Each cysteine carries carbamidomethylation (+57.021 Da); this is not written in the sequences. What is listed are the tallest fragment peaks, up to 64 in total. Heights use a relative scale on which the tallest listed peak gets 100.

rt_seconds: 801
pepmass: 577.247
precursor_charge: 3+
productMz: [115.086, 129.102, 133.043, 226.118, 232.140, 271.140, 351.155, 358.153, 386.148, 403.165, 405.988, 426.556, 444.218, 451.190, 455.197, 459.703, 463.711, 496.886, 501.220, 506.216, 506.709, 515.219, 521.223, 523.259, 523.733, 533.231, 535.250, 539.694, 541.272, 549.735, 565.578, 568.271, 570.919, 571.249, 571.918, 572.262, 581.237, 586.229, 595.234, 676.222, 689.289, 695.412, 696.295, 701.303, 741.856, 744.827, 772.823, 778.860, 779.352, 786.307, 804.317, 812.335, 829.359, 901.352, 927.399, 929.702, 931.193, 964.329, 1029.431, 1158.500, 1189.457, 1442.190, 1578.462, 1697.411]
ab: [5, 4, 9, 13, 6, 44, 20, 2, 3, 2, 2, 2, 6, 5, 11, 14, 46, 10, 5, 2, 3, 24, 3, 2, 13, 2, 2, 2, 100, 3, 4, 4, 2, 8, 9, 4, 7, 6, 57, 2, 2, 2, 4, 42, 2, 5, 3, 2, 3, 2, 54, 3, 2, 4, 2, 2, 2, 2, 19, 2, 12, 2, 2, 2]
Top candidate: KPCDTSDPQCPPDGR
Confidence in the match: confident
Other possibilities: none
Formula: C68H108N22O27S2
Calculated mass: 1728.7196 Da
Matched intensity: 79%
Precursor neutral mass: 1728.719 Da
Order not shown by the fragments: K1-S6, P12-D13, G14-R15
Fragment matches:
133.043  immonium C(cam)
226.118  internal PQ
232.140  y2
271.140  y5²⁺
351.155  y6²⁺
386.148  internal PQC
444.218  y4
451.190  b8²⁺
455.197  y8-NH3²⁺
463.711  y8²⁺
506.216  b9-H2O²⁺
506.709  b9-NH3²⁺
515.219  b9²⁺
521.223  y9²⁺
523.259  y5-H2O
541.272  y5
571.249  precursor-H2O³⁺
586.229  b10-H2O²⁺
595.234  b10²⁺
676.222  internal PCDTSD
689.289  b6
701.303  y6
786.307  b7-H2O
804.317  b7
812.335  y7-NH3
829.359  y7
1029.431  b9
1189.457  b10

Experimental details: Recorded for this sample: run type: standard. For these spectra the fragmentation method was HCD. Source: synthetic peptides.